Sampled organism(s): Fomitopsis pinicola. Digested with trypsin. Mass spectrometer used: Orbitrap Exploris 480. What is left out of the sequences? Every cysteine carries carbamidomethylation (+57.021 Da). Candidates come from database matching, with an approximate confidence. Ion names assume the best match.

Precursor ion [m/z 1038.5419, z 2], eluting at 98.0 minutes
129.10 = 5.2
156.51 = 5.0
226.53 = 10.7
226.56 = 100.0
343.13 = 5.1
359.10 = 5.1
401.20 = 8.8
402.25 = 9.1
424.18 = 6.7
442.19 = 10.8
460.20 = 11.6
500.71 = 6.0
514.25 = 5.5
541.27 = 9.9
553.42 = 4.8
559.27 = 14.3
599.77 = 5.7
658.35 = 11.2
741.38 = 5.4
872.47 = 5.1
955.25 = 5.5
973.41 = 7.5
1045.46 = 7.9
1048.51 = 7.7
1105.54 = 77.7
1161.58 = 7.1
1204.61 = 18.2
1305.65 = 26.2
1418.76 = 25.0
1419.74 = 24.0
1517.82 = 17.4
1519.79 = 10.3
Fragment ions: y3 402.25, b5-H2O 442.19, b5 460.20, b6-H2O 541.27, b6 559.27, b7 658.35, b9 872.47, y9 1105.54, y10 1204.61, y11 1305.65, y12 1418.76, y13 1517.82
Sequence: TGVSDVVITVPGWFTDVQR (0.90)
PTMs: none
Molecular formula: C94H146N24O29
Calculated mass: 2075.0688 Da
Precursor error: +0.2 ppm
Share of listed intensity explained: 49%
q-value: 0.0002
From protein: Heat shock protein 70 (FOMPIDRAFT_1025113, S8DVH0)
Protein positions: 135-153
Precursor neutral mass: 2075.069 Da
Order taken from the database: T1-D5, P11-D16, V17-R19